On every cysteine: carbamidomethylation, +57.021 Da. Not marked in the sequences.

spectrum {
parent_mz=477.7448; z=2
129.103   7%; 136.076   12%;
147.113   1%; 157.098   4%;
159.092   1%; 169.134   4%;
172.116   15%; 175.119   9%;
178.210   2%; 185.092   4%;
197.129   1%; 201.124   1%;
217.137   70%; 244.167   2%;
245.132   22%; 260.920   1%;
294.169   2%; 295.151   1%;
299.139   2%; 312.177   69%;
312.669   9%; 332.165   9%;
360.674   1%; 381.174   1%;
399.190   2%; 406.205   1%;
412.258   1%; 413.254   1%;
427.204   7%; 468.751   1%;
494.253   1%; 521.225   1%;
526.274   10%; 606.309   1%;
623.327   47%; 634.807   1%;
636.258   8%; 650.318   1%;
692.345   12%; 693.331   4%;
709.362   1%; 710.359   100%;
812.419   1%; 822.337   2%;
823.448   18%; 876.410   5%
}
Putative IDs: {"MLSPVDHR": "99%"}
Modifications: none
Precursor error: -0.2 ppm
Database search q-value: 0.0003
Protein: Large ribosomal subunit protein uL16m (LOC113504650, A0A7E5WRD9)
Residues: 228-235
Stretches of unproven order: none
Marked peaks:
157.10: internal SP-CO
169.13: internal PV-CO
175.12: y1
185.09: internal SP
197.13: internal PV
201.12: internal LS
217.14: a2
245.13: b2
294.17: y2-H2O
295.15: y2-NH3
312.18: y2
332.17: b3
399.19: internal SPVD
427.20: y3
526.27: y4
623.33: y5
692.35: y6-H2O
693.33: y6-NH3
710.36: y6
823.45: y7

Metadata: Organisms in this study: Spodoptera frugiperda and Trichoplusia ni. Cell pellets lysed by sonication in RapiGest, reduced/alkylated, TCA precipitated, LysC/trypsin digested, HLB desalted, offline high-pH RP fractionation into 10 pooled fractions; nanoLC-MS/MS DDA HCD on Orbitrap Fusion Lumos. Enzyme: trypsin. Where isotope peaks gave a fragment's charge, it was converted to its singly charged m/z.